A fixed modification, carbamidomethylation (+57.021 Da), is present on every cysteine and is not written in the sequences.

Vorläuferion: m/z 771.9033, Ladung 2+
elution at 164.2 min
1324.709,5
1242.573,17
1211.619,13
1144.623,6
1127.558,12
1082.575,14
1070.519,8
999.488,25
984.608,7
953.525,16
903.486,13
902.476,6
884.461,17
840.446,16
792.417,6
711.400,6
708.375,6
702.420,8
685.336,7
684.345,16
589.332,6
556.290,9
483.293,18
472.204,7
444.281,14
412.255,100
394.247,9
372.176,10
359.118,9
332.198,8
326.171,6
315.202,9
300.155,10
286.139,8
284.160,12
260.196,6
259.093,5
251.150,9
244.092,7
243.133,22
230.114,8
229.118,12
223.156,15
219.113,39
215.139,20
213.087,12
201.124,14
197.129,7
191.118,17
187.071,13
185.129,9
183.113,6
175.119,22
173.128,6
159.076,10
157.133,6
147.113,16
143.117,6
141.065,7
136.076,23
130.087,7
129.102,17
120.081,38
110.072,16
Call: FALEELEEVAPPAK
Est. probability: 0.99
Next best: none
Molecular formula: C71H111N15O23 | Theoretical neutral mass: 1541.7977 Da | Termini: one end was not made by the enzyme | Stretches of unproven order: F1-A2, E8-V9, P12-A13
Fragment annotation: 120.081 is F immonium, 129.102 is y1-H2O, 130.087 is y1-NH3, 147.113 is y1, 191.118 is a2, 201.124 is y2-NH3, 219.113 is b2, 300.155 is internal-EVA, 315.202 is y3, 332.198 is b3, 372.176 is internal-LEE, 394.247 is y4-H2O, 412.255 is y4, 483.293 is y5, 711.400 is y7, 840.446 is y8, 953.525 is y9, 1082.575 is y10, 1211.619 is y11, 1324.709 is y12

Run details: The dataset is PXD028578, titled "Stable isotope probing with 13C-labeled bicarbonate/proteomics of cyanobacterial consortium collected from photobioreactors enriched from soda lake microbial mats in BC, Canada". The origin of the sample is Phormidium sp. OSCR. Experimental condition: material: cell pellet; treatment: 13C-bicarbonate (2% 13C); setting: stirred photobioreactor, 16:8 h light:dark. The digesting enzyme was trypsin. Precursors were fragmented using HCD; instrument: Q Exactive.